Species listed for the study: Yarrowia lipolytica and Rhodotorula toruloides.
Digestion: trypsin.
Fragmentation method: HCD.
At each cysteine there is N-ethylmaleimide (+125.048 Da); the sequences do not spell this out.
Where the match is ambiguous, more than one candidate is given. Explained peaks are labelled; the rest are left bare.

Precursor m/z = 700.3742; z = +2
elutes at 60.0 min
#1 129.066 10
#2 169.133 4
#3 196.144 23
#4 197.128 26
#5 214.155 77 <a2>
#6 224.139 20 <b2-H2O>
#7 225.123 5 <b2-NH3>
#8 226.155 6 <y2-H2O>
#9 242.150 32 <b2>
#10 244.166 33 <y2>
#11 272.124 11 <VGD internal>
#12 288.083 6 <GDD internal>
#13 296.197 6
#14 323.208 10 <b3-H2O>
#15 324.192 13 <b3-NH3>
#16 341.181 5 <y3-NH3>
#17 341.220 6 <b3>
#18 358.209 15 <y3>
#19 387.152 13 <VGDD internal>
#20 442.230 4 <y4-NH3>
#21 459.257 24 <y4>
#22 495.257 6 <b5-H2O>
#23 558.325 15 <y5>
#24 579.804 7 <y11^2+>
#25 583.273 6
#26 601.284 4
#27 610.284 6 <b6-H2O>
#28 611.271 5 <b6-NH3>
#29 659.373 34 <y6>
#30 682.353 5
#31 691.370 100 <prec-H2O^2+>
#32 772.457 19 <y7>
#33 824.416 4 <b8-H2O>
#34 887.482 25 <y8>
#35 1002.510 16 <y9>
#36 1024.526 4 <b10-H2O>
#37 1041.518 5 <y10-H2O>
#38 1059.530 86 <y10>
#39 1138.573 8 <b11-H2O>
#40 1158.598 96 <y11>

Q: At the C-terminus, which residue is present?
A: Lysine, written K.

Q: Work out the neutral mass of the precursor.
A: The m/z less the proton mass (1.00728), all multiplied by 2, is 1398.734 Da.

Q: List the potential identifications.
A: QIVGDDLTVTNPK
Chance of being right: 99%
Other possibilities: n/a

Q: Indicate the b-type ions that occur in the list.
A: b2 and b3.

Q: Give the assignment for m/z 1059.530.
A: m/z 1059.530 represents y10, namely the last 10 residues (GDDLTVTNPK), charge 1+.